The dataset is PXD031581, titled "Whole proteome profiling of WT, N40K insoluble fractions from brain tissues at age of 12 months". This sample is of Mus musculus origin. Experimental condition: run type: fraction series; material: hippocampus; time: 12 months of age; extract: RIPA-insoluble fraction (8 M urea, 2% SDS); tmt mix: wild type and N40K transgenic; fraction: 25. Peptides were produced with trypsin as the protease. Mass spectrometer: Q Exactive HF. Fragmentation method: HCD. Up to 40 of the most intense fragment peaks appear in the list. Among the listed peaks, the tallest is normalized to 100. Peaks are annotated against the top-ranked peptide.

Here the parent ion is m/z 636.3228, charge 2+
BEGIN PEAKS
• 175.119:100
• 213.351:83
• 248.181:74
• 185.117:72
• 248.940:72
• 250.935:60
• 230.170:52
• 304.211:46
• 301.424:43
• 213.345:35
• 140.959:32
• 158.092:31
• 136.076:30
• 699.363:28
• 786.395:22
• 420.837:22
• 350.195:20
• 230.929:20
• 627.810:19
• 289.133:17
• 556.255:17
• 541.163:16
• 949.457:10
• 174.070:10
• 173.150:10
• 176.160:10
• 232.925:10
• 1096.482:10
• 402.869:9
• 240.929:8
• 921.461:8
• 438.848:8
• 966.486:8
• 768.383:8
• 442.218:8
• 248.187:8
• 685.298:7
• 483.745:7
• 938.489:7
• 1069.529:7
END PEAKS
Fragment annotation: y1 175.119 | y4 556.255 | y5 685.298 | b6 966.486 | b6(2+) 483.745 | y1-NH3 158.092 | y2-NH3 289.133 | b4-NH3 699.363 | b5-NH3 786.395 | b6-NH3 949.457 | a6 938.489 | precursor-NH3(2+) 627.810 | immonium Y 136.076 | whole tag 230.170
Possible identities: {"[+229.1629]-SRNESYMR": 0.98}
Modifications: a TMT 6/10/11-plex tag on the N-terminus
Molecular formula: C49[13C]4H87N16[15N]O17S
Precursor mass error: +1.5 ppm
Explained intensity: 34%
Bonds covered: 4 of 7
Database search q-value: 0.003
Organism: Mus musculus
Precursor neutral mass: 1270.631 Da